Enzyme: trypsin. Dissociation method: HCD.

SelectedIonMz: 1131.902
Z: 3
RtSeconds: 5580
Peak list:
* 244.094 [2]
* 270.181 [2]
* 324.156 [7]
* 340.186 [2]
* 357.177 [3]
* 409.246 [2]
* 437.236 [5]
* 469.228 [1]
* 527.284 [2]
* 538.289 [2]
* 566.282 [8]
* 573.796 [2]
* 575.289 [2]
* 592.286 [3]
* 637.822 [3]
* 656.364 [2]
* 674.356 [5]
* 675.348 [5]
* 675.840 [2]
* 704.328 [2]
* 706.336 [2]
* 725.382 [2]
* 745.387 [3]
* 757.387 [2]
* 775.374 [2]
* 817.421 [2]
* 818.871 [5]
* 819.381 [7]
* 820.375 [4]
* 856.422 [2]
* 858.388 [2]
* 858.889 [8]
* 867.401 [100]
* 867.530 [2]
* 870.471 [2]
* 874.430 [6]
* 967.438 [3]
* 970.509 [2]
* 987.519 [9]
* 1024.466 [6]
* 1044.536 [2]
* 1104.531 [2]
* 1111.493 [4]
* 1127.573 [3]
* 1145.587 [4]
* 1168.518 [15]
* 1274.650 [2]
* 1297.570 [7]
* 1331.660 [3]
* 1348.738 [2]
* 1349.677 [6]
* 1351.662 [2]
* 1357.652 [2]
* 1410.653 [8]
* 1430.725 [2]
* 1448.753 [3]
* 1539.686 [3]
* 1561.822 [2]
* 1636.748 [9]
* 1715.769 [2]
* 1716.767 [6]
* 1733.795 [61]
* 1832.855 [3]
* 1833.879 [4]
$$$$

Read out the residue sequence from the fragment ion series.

A neutral mass of 3392.684 Da follows from the precursor at m/z 1131.902 with charge 3+.

y ladder, starting at 19.018 for water plus a proton, read from the C-terminus:
y? 592.286: +573.268 = an unassigned stretch
y? 706.336: +114.050 = N
y? 820.375: +114.039 = N
y? 967.438: +147.063 = F
y? 1024.466: +57.028 = G
y? 1111.493: +87.027 = S
y? 1168.518: +57.025 = G
y? 1297.570: +129.052 = E
y? 1410.653: +113.083 = L/I
y? 1539.686: +129.033 = E
y? 1636.748: +97.062 = P
y? 1733.795: +97.047 = P
y? 1832.855: +99.060 = V
Between the last y ion and the whole peptide (MH+): 1560.84 = an unassigned stretch

Series: b; read from: N-terminus; start: a proton (1.007):
b? 527.284: +526.277 = an unassigned stretch
b? 674.356: +147.072 = F
b? 745.387: +71.031 = A
b? 874.430: +129.043 = E
b? 987.519: +113.089 = L/I
b? 1044.536: +57.017 = G
b? 1145.587: +101.051 = T
b? 1349.677: +204.090 = a mass that would fit F + G
b? 1448.753: +99.076 = V
b? 1561.822: +113.069 = L/I

Putting the steps together: [526.277]FAELGT[204.090]VLVPPELEGSGFNN[573.268]. This is not a full sequence. Any L could be I.

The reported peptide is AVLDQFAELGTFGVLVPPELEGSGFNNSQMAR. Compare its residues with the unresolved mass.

526.277 = AVLDQ (calculated 526.275)
204.090 = FG (calculated 204.090)
573.268 = SQMAR (calculated 573.269)
Its calculated mass is 3392.671 Da, and the precursor gives 3392.684.

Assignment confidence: very high, 99%
Peak identities: 867.401 = y16++; 1733.795 = y16; 1168.518 = y11; 1636.748 = y15; 987.519 = b9; 858.889 = y16-NH3++; 566.282 = internal PPELE; 1410.653 = y13; 1297.570 = y12; 324.156 = internal PPE; 1024.466 = y9; 874.430 = b8; 1349.677 = b13; 1716.767 = y16-NH3; 818.871 = y15++; 674.356 = b6; 820.375 = y7; 1145.587 = b11; 1111.493 = y10; 1331.660 = b13-H2O; 745.387 = b7; 1539.686 = y14; 592.286 = y5; 1448.753 = b14; 1127.573 = b11-H2O; 1832.855 = y17; 967.438 = y8; 357.177 = internal LDQ; 527.284 = b5; 340.186 = internal PEL; 1274.650 = b12-H2O; 1715.769 = y16-H2O; 244.094 = internal DQ; 1430.725 = b14-H2O; 858.388 = y16-H2O++; 706.336 = y6; 856.422 = b8-H2O; 1351.662 = y26-H2O++; 270.181 = internal GVL; 1044.536 = b10; 1561.822 = b15; 469.228 = internal PELE